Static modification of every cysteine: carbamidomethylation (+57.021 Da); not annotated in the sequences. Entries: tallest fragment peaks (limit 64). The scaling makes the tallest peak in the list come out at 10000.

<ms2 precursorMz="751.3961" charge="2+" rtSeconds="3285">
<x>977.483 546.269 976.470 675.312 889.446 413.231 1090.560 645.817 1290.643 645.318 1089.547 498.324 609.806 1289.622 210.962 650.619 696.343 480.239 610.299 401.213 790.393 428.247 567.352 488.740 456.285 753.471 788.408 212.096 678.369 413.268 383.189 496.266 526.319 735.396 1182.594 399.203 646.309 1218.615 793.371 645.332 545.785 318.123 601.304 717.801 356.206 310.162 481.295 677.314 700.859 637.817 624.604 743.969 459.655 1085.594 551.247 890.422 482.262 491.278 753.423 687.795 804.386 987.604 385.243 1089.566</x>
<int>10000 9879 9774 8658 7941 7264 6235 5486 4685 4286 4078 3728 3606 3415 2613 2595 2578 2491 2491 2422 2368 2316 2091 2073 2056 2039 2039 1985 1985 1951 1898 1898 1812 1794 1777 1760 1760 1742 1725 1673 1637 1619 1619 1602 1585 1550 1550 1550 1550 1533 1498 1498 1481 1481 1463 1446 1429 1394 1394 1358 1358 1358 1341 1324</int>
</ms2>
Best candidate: LVAELSTIEFSHR
Assignment confidence: high
Modified residues: none | Chemical formula: C67H108N18O21 | Precursor error: -10.6 ppm | Bond coverage: 9 of 12 | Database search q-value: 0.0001 | Specificity: one end was not made by the enzyme
Labelled peaks:
546.27  y4
976.47  y8
675.31  y5
889.45  y7
413.23  b4
498.32  a5
609.81  y10(2+)
1289.62  y11
480.24  y8-NH3(2+)
488.74  y8(2+)
788.41  y6
526.32  b5
399.20  y3
1218.62  y10
645.33  y11(2+)
601.30  y10-NH3(2+)
1085.59  b10-H2O
385.24  a4
1089.57  y9

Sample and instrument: Recorded for this sample: organism: Macaca fascicularis; material: sperm. Cleaved with trypsin. Measurements were performed with timsTOF Pro as the instrument.